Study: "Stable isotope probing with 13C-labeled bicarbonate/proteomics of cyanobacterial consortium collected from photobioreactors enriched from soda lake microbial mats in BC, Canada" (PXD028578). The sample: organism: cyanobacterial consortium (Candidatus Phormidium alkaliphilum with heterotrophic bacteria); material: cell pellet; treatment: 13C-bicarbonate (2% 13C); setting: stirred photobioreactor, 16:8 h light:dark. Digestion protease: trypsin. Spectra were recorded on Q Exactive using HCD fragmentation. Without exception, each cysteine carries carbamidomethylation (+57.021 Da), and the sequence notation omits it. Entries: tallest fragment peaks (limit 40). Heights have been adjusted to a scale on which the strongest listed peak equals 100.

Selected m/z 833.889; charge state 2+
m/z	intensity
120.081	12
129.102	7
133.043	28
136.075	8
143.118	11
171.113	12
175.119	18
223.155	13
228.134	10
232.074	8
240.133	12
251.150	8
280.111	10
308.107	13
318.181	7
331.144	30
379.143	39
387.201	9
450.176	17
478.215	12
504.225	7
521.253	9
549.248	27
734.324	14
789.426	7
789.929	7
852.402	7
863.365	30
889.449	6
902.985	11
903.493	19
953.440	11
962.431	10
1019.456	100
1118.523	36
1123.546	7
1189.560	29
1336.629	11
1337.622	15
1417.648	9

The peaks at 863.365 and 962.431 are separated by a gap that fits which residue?
Observed 99.066, residue mass 99.068, matched to valine (V).

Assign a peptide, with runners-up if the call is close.
- VACFAVGVENANMER (0.99)

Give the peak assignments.
120.08 → F immonium
133.04 → C(cam) immonium
143.12 → a2
171.11 → b2
175.12 → y1
228.13 → int(AVG)
232.07 → int(AC)
280.11 → int(CF-CO)
308.11 → int(CF)
318.18 → int(FAV)
331.14 → b3
379.14 → int(ACF)
450.18 → int(ACFA)
478.22 → b4
521.25 → a5
549.25 → b5
734.32 → y6
863.37 → y7
962.43 → y8
1019.46 → y9
1118.52 → b11
1189.56 → y11
1336.63 → y12
1337.62 → y12 iso1

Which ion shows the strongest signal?
The annotation at m/z 1019.456 is y9, which stands for the last 9 residues (GVENANMER), charge 1+.

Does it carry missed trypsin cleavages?
It has none.

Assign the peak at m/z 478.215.
The signal at m/z 478.215 is annotated b4: the first 4 residues (VACF), charge 1+.

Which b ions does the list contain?
b2, b3, b4, b5 and b11.